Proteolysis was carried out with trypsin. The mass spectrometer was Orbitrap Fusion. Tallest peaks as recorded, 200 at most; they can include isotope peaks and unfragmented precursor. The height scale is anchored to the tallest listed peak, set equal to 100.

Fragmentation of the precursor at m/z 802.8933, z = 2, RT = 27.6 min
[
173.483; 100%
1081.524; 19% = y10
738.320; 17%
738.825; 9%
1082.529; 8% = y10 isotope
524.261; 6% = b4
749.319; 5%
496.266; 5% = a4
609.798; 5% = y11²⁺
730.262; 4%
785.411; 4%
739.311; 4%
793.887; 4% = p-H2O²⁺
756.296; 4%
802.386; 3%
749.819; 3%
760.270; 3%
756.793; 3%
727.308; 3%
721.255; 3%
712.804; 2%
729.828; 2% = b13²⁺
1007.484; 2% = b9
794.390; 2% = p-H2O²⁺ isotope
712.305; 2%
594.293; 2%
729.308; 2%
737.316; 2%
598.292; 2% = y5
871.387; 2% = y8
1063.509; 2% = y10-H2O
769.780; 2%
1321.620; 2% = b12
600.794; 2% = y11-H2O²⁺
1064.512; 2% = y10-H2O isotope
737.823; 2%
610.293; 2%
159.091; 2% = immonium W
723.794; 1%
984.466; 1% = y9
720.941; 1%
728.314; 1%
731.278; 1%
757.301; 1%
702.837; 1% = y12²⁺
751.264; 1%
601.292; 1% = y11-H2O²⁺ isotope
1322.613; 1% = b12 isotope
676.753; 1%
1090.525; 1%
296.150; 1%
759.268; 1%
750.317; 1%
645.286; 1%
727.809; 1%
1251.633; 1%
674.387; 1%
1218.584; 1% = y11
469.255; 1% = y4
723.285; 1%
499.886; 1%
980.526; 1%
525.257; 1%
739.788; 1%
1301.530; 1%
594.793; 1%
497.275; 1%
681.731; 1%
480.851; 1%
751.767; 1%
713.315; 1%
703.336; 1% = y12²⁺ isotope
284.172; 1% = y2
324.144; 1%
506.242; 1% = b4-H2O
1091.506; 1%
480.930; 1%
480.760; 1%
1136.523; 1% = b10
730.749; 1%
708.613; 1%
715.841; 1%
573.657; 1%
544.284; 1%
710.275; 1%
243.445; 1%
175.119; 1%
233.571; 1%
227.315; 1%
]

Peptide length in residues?
The peptide has 14 residues.

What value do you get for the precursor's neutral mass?
1603.772 Da, which is the difference m/z − 1.00728 multiplied by 2.

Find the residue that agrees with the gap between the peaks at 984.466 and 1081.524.
Taking the difference yields 97.058, in agreement with proline (P), residue mass 97.053.

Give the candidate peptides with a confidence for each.
VTWHPLSADEGQHK
How sure: confident, 99%

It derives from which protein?
Collagen alpha-1(XIV) chain (A0A480LFD9), residues 661 to 674; number of other genes with the same peptide: 31.

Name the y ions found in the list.
y2, y4, y5, y8, y9, y10, y11 and y12.

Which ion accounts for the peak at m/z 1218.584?
The peak at m/z 1218.584 is y11: the last 11 residues (HPLSADEGQHK), charge 1+.

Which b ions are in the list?
b4, b9, b10, b12 and b13.